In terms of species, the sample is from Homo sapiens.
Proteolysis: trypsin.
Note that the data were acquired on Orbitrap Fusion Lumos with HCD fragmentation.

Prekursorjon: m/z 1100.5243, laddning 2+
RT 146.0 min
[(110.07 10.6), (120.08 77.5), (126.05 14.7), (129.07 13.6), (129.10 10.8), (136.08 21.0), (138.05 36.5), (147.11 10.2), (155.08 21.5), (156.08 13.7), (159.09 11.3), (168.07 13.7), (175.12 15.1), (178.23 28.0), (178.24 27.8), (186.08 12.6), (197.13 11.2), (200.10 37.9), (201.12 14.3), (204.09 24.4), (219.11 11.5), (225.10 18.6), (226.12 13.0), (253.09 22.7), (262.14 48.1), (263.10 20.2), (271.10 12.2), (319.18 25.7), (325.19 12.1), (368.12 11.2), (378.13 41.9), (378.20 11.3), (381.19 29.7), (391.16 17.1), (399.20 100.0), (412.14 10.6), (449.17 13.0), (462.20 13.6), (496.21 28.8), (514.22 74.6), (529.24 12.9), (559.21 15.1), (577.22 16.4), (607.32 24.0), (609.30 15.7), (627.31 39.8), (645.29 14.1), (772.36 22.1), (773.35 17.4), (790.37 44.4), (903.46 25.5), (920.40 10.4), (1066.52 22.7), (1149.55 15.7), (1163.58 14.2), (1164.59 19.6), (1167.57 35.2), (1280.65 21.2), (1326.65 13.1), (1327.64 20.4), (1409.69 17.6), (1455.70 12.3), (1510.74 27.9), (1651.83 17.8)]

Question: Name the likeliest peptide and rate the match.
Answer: AGAFDDLTELTYLYLDHN[Deamidated]K
P(correct): 0.99

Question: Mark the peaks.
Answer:
110.07 imm(H)
120.08 imm(F)
129.07 b_2
129.10 y_1-H2O
136.08 imm(Y)
147.11 y_1
200.10 b_3
219.11 internal AF
225.10 internal DH-CO
253.09 internal DH
262.14 y_2
263.10 internal FD
368.12 internal DHN[Deamidated]
378.13 internal FDD
378.20 internal LTY
381.19 y_3-H2O
391.16 internal GAFD
399.20 y_3
449.17 internal AFDD
462.20 b_5
496.21 y_4-H2O
514.22 y_4
529.24 internal YLDH
559.21 b_6-H2O
577.22 b_6
609.30 y_5-H2O
627.31 y_5
772.36 y_6-H2O
773.35 b_8-H2O
790.37 y_6
903.46 y_7
920.40 b_9
1066.52 y_8
1149.55 y_9-H2O
1167.57 y_9
1280.65 y_10
1409.69 y_11
1510.74 y_12

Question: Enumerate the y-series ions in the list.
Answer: y1, y2, y3, y4, y5, y6, y7, y8, y9, y10, y11 and y12.

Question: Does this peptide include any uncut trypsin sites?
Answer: Count: 0.